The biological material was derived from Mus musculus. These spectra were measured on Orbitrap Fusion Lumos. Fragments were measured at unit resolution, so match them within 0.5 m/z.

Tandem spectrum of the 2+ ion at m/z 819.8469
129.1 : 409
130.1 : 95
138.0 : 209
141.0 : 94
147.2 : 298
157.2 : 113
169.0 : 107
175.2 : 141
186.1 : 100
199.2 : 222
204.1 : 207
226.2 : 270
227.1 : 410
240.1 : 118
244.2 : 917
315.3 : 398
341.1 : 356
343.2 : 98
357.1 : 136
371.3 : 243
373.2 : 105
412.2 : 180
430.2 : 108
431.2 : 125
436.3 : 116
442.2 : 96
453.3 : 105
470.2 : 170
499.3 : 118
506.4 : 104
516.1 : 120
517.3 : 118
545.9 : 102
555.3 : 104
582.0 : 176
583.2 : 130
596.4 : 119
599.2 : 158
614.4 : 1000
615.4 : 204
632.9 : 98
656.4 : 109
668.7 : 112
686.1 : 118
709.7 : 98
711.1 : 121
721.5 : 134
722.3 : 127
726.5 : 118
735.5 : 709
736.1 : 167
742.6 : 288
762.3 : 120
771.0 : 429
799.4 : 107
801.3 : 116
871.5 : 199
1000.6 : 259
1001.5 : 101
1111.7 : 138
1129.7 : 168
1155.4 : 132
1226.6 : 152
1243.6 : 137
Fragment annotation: 147.2: y1 +K, 244.2: y2 +P, 315.3: y3 +A, 430.2: y4 +D, 517.3: y5 +S, 614.4: y6 +P, 742.6: y7 +K, 871.5: y8 +E, 1000.6: y9 +E, 1129.7: y10 +E, 1243.6: y11 +N, 129.1: y1-H2O, 226.2: y2-H2O, 499.3: y5-H2O, 596.4: y6-H2O, 412.2: b4-H3PO4, 799.4: b7-H3PO4, 1111.7: b10-H3PO4 or y10-H2O, 1226.6: b11-H3PO4 or y11-NH3, 771.0: p-H3PO4++, 615.4: y6 M+1, 1001.5: y9 M+1
Potential peptides:
1. VS(ph)ENEEEKPSDAPK | 0.99
Modifications: phosphorylation on S2
Chemical formula: C64H104N17O31P
Theoretical neutral mass: 1637.6822 Da
Precursor error: -1.8 ppm
Bonds covered: 11 of 13
Protein: [F-actin]-monooxygenase MICAL3 (Mical3, Q8CJ19)
Position in protein: 1130-1143
Residues whose order the peaks leave open: V1-E3